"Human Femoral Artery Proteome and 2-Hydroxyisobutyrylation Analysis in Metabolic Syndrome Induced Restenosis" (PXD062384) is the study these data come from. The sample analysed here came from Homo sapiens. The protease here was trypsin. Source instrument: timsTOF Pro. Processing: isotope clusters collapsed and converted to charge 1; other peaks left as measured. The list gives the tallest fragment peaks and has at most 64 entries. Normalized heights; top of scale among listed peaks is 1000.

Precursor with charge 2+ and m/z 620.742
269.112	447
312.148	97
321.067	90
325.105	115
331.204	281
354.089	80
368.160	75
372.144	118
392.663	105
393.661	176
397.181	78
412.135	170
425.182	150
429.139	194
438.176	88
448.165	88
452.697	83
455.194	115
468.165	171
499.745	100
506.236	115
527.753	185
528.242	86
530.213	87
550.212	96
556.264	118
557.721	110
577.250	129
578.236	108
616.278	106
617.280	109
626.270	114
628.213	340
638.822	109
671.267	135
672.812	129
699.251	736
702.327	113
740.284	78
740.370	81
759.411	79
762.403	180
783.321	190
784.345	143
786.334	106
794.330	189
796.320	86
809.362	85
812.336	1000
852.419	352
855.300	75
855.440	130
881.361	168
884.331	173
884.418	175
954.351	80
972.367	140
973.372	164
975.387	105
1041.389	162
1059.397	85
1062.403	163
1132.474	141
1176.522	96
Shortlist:
1. GGC[Carbamidomethyl]HTDALC[Carbamidomethyl]SY	0.99
Modifications: carbamidomethylation on C3 and carbamidomethylation on C9; Calculated monoisotopic mass: 1239.4649 Da; Bond coverage: 6 of 10; Protein match: Stabilin-1 (STAB1, Q9NY15); Protein's organism: Homo sapiens; Observed mass: 1239.469 Da; Order not fixed by the main ion series: G1-H4, T5-D6
Peaks accounted for: 269.112 y2, 412.135 b4, 429.139 y3, 628.213 b6, 699.251 b7, 784.345 a8, 794.330 b8-H2O, 812.336 b8, 954.351 b9-H2O, 972.367 b9, 973.372 b9 iso1, 1041.389 b10-H2O, 1059.397 b10